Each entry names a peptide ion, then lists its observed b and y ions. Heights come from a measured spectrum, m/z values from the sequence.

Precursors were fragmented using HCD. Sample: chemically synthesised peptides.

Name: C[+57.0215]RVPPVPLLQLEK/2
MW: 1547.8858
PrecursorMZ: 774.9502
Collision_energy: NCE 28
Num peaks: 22
147.113 390 y1
276.155 260 y2
317.139 190 b2
389.239 340 y3
403.721 250 b7++
416.207 360 b3
460.263 290 b8++
516.805 280 b9++
517.298 390 y4
580.834 420 b10++
630.382 140 y5
637.376 300 b11++
701.897 180 b12++
709.381 999 b6
840.519 460 y7
919.518 280 b8
1032.602 430 b9
1133.693 330 y10
1160.661 410 b10
1232.761 90 y11
1273.745 230 b11
1402.787 270 b12

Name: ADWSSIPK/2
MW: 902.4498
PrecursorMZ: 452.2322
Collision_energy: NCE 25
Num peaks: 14
147.113 60 y1
187.071 470 b2
244.166 749 y2
357.250 40 y3
359.200 370 y6++
373.151 70 b3
416.714 70 y7++
444.282 170 y4
460.183 30 b4
531.314 669 y5
547.215 10 b5
660.299 10 b6
717.393 999 y6
832.420 240 y7

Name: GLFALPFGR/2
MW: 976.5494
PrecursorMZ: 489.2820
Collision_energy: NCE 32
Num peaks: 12
171.113 70 b2
175.119 50 y1
232.140 20 y2
238.634 40 y4++
295.176 30 y5++
318.181 260 b3
379.209 40 y3
389.218 130 b4
476.262 999 y4
589.346 340 y5
660.383 430 y6
807.451 300 y7

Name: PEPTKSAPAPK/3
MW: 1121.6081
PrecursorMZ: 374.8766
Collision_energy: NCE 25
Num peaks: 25
147.113 60 y1
206.631 210 y4++
227.103 539 b2
242.150 20 y5++
244.166 460 y2
277.153 20 b5++
315.203 60 y3
320.669 30 b6++
324.155 20 b3
349.713 50 y7++
356.187 100 b7++
400.237 60 y8++
404.714 20 b8++
412.255 460 y4
425.203 70 b4
440.232 80 b9++
448.764 999 y9++
483.293 120 y5
513.285 50 y10++
553.298 40 b5
570.325 320 y6
698.420 120 y7
711.367 20 b7
799.467 100 y8
879.457 20 b9

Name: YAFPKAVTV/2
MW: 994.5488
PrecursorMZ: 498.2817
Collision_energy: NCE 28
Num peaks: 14
118.086 240 y1
219.134 350 y2
235.108 839 b2
307.697 60 y6++
381.231 140 y7++
382.176 90 b3
439.742 10 b8++
517.334 80 y5
614.387 999 y6
678.361 90 b6
761.456 649 y7
777.429 280 b7
832.493 190 y8
878.477 160 b8

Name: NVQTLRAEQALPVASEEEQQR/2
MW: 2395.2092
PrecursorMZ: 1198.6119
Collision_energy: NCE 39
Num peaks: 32
175.119 714 y1
214.119 257 b2
303.178 171 y2
342.177 257 b3
431.236 485 y3
443.225 257 b4
556.309 171 b5
560.279 428 y4
689.321 400 y5
712.410 228 b6
783.447 57 b7
818.364 86 y6
905.396 143 y7
912.490 314 b8
976.433 228 y8
1028.027 57 y18++
1040.548 143 b9
1075.501 86 y9
1111.585 285 b10
1172.554 999 y10
1224.670 599 b11
1285.638 228 y11
1321.722 29 b12
1356.675 228 y12
1420.791 114 b13
1484.734 200 y13
1491.828 57 b14
1613.777 143 y14
1684.814 257 y15
1707.902 86 b16
1836.945 86 b17
1965.988 57 b18

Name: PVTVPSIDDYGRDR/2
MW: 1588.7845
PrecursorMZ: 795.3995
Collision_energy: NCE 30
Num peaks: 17
175.119 709 y1
197.128 440 b2
290.146 70 y2
298.176 999 b3
397.245 370 b4
597.281 629 y10++
646.815 170 y11++
666.332 719 y5
697.339 450 y12++
746.873 130 y13++
781.359 619 y6
809.440 170 b8
924.467 250 b9
1096.502 30 y9
1193.555 799 y10
1393.671 30 y12
1415.680 290 b13

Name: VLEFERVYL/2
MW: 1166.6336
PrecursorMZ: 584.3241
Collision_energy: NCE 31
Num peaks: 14
132.102 40 y1
213.160 280 b2
295.165 60 y2
342.202 20 b3
387.711 20 b6++
437.245 20 b7++
550.335 40 y4
679.377 120 y5
774.414 120 b6
826.446 460 y6
873.483 80 b7
955.488 999 y7
1036.546 30 b8
1068.572 200 y8

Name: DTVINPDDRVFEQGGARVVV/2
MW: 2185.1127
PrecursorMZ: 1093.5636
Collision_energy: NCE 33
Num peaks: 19
217.082 100 b2
217.155 30 y2
316.150 250 b3
429.234 80 b4
657.404 90 y7
658.875 969 y12++
716.389 949 y13++
785.463 210 y8
822.429 210 y15++
879.450 80 y16++
914.505 60 y9
935.956 230 b17++
985.526 90 y18++
1026.485 40 b9
1035.024 120 b19++
1036.050 999 y19++
1061.574 100 y10
1160.642 70 y11
1401.664 60 b12